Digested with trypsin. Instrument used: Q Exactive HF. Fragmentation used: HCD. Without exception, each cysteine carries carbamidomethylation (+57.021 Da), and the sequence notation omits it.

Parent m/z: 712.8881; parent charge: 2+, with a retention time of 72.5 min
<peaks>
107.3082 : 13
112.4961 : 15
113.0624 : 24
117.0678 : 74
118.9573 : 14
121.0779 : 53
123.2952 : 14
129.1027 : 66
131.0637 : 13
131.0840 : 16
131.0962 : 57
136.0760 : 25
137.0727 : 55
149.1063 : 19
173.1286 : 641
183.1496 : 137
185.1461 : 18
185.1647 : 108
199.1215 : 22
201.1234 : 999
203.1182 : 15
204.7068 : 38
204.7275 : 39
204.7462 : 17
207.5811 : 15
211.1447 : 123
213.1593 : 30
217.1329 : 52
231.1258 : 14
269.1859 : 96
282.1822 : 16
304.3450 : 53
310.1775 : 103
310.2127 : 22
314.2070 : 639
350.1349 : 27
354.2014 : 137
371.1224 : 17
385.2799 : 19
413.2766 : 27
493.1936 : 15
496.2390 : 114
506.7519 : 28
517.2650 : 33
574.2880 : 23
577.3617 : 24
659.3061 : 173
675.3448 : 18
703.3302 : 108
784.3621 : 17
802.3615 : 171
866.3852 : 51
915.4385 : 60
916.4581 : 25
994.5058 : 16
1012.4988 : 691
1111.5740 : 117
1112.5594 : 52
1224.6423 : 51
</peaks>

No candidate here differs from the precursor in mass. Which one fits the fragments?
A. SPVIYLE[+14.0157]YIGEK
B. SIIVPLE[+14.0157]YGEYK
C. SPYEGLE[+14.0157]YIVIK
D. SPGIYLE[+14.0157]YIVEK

B. Ion matches (b and y): 0 for A, 12 for B, 0 for C and 0 for D.

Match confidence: fairly high, 90%
Peaks accounted for:
  129.1027 y1-H2O+
  136.0760 imm. Y
  173.1286 a2+
  183.1496 internal PL-CO
  185.1647 internal IV-CO
  201.1234 b2+
  211.1447 internal PL
  213.1593 internal IV
  310.1775 y2+
  310.2127 internal IVP
  314.2070 b3+
  350.1349 internal YGE
  354.2014 internal PLE[+14.0157]
  385.2799 a4+
  413.2766 b4+
  493.1936 internal E[+14.0157]YGE
  496.2390 y4+
  506.7519 y8++
  517.2650 internal PLE[+14.0157]Y
  574.2880 internal PLE[+14.0157]YG
  659.3061 y5+
  703.3302 internal PLE[+14.0157]YGE
  784.3621 y6-H2O+
  802.3615 y6+
  915.4385 y7+
  1012.4988 y8+
  1111.5740 y9+
  1224.6423 y10+